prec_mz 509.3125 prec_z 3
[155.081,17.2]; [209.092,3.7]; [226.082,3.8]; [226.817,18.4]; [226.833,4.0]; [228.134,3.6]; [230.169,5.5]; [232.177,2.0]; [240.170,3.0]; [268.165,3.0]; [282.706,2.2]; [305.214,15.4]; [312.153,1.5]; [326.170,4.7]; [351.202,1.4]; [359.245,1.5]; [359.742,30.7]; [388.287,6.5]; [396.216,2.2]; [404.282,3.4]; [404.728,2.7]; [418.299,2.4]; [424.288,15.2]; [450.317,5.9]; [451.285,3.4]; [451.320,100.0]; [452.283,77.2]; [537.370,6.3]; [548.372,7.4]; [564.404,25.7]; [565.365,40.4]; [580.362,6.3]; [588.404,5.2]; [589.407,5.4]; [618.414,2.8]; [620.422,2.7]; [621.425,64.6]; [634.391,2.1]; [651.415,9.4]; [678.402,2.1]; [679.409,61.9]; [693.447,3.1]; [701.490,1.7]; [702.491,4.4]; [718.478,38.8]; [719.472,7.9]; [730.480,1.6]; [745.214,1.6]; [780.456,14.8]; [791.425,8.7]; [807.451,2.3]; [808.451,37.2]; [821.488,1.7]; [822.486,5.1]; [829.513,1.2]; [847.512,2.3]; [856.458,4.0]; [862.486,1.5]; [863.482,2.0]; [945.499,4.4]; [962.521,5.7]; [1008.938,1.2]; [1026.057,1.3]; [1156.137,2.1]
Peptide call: (tmtpro)-FLNEPGLK(tmtpro)
Reliability: high, 99%
Share of listed intensity explained: 79%
Taxon: Bdellovibrio bacteriovorus
Residues whose order the peaks leave open: none
Peak annotations:
y1+: 451.32
b1+: 452.28
y3+: 621.43
b3+: 679.41
b2+: 565.37
y4+: 718.48
b4+: 808.45
y4++: 359.74
y2+: 564.40
internal-PG: 155.08
intact tag: 305.21
a1+: 424.29
a4+: 780.46
a3+: 651.42
b4-NH3+: 791.43
a2+: 537.37
b6+: 962.52
b6-NH3+: 945.50
internal-LN: 228.13
internal-PGL: 268.17
y5+: 847.51
y2++: 282.71
y5-H2O+: 829.51

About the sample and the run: Sample: Bdellovibrio bacteriovorus HD100. Conditions of this sample: strain: HD100 and K-12 MG1655; material: cell pellet; genotype: wild type; medium: Ca/HEPES buffer. Digestion: trypsin. MS used: Orbitrap Fusion Lumos.